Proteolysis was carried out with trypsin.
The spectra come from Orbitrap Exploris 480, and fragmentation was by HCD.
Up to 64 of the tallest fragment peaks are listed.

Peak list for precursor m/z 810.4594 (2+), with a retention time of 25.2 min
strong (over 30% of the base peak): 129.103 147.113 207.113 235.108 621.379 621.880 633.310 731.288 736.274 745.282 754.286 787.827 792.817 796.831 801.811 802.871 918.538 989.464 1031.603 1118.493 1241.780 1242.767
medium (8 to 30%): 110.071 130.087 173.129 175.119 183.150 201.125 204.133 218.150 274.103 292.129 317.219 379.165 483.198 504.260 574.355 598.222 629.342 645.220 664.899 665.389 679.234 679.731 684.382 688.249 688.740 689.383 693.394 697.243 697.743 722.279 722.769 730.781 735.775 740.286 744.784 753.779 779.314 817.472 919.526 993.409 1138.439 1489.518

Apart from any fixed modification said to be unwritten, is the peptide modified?
No reportable modification.

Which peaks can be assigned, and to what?
147.113 is y1, 218.150 is y2, 317.219 is y3, 574.355 is y6, 689.383 is y7, 817.472 is y8, 918.538 is y9, 1031.603 is y10, 621.379 is y12++, 664.899 is y13++, 693.394 is y14++, 235.108 is b2, 292.129 is b3, 379.165 is b4, 129.103 is y1-H2O, 130.087 is y1-NH3, 201.125 is y2-NH3, 684.382 is b7-H2O, 207.113 is a2, 621.880 is y12++ 13C

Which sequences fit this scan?
SFGSPIITKDGVTVAK
ID confidence: firm, 99%
Probable co-eluting peptide: RIMLDNMDEPTMR [z=2] - 175.119 is y1, 504.260 is y4, 629.342 is b5, 993.409 is y8, 1118.493 is b9